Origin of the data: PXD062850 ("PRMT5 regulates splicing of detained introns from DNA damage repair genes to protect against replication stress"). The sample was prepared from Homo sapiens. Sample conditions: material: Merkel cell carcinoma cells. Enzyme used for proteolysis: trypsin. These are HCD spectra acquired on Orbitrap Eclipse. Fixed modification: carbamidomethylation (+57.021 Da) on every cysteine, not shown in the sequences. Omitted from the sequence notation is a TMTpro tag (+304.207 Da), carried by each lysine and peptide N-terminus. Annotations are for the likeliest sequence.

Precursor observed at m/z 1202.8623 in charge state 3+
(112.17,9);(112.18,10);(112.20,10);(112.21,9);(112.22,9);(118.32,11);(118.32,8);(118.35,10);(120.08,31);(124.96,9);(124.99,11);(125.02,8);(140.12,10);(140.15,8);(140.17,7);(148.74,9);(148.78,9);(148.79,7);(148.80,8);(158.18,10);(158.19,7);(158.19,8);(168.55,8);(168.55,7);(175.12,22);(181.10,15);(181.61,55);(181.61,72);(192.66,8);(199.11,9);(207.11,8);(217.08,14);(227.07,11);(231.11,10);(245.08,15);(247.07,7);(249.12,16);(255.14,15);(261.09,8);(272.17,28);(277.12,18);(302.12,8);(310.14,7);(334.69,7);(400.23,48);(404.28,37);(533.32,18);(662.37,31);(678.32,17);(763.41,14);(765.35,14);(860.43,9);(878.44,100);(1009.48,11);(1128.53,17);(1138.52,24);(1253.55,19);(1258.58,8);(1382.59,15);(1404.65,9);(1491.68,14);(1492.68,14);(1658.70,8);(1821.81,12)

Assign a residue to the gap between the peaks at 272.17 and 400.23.
Gap of 128.06 observed, consistent with residue mass 128.06 for glutamine (Q).

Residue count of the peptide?
27 residues.

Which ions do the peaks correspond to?
175.12 is y1; 272.17 is y2; 400.23 is y3; 678.32 is y5; 765.35 is y6; 1128.53 is y9; 1404.65 is y11; 1491.68 is y12; 404.28 is b1; 533.32 is b2; 662.37 is b3; 763.41 is b4; 878.44 is b5; 1009.48 is b6; 1138.52 is b7; 1253.55 is b8; 1382.59 is b9; 1658.70 is b11; 255.14 is y2-NH3; 860.43 is b5-H2O; 181.10 is int PT-H2O; 199.11 is int PT; 217.08 is int TD; 227.07 is int ED-H2O; 245.08 is int ED; 247.07 is int DM; 249.12 is int EF-CO; 261.09 is int ME; 277.12 is int EF; 120.08 is imm(F); 1492.68 is y12 iso1

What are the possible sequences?
VEETDMEDEFEQPTMSFESYLSYDQPR [very likely]; else VEETDMEDEFEQPTMSFESLYSYDQPR [long shot]
The peaks leave doubt about the order of one residue pair.

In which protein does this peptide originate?
Elongin-A (ELOA, Q14241), residues 391 to 417.